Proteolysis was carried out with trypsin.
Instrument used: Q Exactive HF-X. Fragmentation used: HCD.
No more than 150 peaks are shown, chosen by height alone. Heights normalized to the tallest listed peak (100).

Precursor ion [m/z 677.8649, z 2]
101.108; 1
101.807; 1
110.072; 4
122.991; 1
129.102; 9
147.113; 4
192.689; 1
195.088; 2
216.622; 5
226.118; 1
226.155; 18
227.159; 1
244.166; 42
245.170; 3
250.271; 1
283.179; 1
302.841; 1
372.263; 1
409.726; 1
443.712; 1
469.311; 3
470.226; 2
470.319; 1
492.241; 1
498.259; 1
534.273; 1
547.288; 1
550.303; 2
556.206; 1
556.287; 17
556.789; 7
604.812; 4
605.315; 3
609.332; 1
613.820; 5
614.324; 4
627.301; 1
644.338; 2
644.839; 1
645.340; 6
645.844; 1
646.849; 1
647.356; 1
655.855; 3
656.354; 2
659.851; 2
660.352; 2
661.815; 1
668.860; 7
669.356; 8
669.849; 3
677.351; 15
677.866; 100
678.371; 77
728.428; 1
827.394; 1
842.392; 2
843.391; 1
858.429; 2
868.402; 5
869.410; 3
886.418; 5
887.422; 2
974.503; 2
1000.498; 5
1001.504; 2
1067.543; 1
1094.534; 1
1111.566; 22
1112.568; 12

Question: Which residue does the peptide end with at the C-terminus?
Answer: K (lysine).

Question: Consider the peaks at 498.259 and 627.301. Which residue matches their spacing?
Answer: The observed gap, 129.042, agrees with the residue mass of glutamate (E), 129.043.

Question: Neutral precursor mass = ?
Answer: Subtract 1.00728 from the m/z and multiply the result by 2: 1353.715 Da.

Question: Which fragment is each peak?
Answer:
* 147.113 = y1 +K
* 244.166 = y2 +P
* 372.263 = y3 +K
* 469.311 = y4 +P
* 728.428 = y7 +GTT
* 609.332 = y11++
* 195.088 = b2 +HG
* 498.259 = b4 +FR
* 627.301 = b5 +E
* 886.418 = b8 +GTT
* 443.712 = b8++
* 492.241 = b9++ +P
* 1111.566 = b10 +K
* 556.287 = b10++
* 604.812 = b11++ +P
* 129.102 = y1-H2O
* 226.155 = y2-H2O
* 868.402 = b8-H2O
* 1094.534 = b10-NH3
* 547.288 = b10-H2O++
* 858.429 = a8
* 668.860 = parent-H2O++
* 669.356 = parent-NH3++
* 677.866 = parent++
* 101.108 = Imm-K
* 110.072 = Imm-H
* 227.159 = y2-H2O 13C
* 245.170 = y2 13C
* 470.319 = y4 13C
* 556.789 = b10++ 13C
* 605.315 = b11++ 13C
* 678.371 = parent++ 13C
* 869.410 = b8-H2O 13C
* 887.422 = b8 13C
* 1112.568 = b10 13C

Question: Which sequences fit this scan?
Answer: HGFREGTTPKPK (prob. 99%)

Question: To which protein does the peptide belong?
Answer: Large ribosomal subunit protein eL37 (Rpl37, Q9D823), residues 76 to 87.

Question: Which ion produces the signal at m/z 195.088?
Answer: That peak, m/z 195.088, is b2: the first 2 residues (HG), charge 1+.